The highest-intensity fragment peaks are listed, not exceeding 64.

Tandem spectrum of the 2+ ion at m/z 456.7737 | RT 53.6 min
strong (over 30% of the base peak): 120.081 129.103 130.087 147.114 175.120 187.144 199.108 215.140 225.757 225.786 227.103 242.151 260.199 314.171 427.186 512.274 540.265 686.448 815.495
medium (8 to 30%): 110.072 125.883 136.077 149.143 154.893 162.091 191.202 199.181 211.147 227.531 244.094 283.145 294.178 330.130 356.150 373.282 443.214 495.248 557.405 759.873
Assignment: PEEAILLK (near certain, 99%)
Calculated mass: 911.5328 Da; Error: +0.1 ppm; Explained intensity: 55%; Bonds covered: 7 of 7
Annotated peaks: {"129.103": "y1-H2O", "130.087": "y1-NH3", "147.114": "y1", "199.108": "a2", "227.103": "b2", "260.199": "y2", "314.171": "internal EAI", "330.130": "internal EEA", "356.150": "b3", "373.282": "y3", "427.186": "b4", "443.214": "internal EEAI", "512.274": "a5", "540.265": "b5", "557.405": "y5", "686.448": "y6", "815.495": "y7"}

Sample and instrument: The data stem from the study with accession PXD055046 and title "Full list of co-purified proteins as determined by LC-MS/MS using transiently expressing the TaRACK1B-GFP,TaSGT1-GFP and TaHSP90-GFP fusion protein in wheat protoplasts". The sample was sourced from Triticum aestivum. Sample conditions: material: protoplasts; genotype: transient expression of TaSGT1-GFP; treatment: bait TaSGT1-GFP; time: 16 h after transfection; extract: immunoprecipitation eluate. Protease: trypsin. Fragmentation mode: HCD.